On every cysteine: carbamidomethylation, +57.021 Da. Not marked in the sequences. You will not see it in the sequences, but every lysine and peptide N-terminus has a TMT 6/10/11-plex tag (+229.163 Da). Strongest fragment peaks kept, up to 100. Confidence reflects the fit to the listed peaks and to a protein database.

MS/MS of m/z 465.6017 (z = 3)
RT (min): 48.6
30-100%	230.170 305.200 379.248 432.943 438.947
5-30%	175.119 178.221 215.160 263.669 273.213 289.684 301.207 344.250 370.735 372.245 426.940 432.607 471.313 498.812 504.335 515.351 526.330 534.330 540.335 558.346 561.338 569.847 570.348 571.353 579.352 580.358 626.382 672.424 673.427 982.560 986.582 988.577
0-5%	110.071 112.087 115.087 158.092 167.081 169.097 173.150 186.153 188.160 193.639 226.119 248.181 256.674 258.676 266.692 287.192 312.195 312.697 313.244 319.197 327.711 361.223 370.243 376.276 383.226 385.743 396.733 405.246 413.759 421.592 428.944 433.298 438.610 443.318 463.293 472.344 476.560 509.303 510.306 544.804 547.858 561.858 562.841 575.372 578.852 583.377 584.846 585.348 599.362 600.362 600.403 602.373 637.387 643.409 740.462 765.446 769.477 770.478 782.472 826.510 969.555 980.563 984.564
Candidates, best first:
1) AAVS[+79.9663]PQKR (very strong)
Elemental formula: C52[13C]8H106N15[15N]2O18P
Calculated mass: 1393.7848 Da
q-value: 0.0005
Marked peaks:
Imm-R-NH3	112.087
y1-NH3	158.092
y1	175.119
internal-PQ	226.119
tag ion	230.170
y2++	266.692
a1	273.213
b1	301.207
a2	344.250
y4-NH3++	370.735
b2	372.245
y4++	379.248
y5-H3PO4++	413.759
prec-H3PO4+++	432.943
a3	443.318
y6-H3PO4++	463.293
b3	471.313
y7-H3PO4++	498.812
y2-NH3	515.351
b4-H3PO4	540.335
b7-H3PO4++	561.858
internal-PQK	583.377
b5-H3PO4	637.387
y3-NH3	643.409
y4-NH3	740.462
b6-H3PO4	765.446
y5-H3PO4	826.510

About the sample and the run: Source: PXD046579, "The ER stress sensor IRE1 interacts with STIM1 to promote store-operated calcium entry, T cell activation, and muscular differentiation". The sample material stems from Mus musculus. The sample: strain: mouse embryonic fibroblasts; material: cells; medium: 25 mM glucose medium; extract: Fe-NTA phosphopeptide enrichment; mixed genotypes: IRE1 knockout and IRE1 knockout with IRE1-HA re-expression. Proteins were subjected to digestion with trypsin. For these measurements the instrument was Orbitrap Fusion Lumos and fragmentation was done by HCD.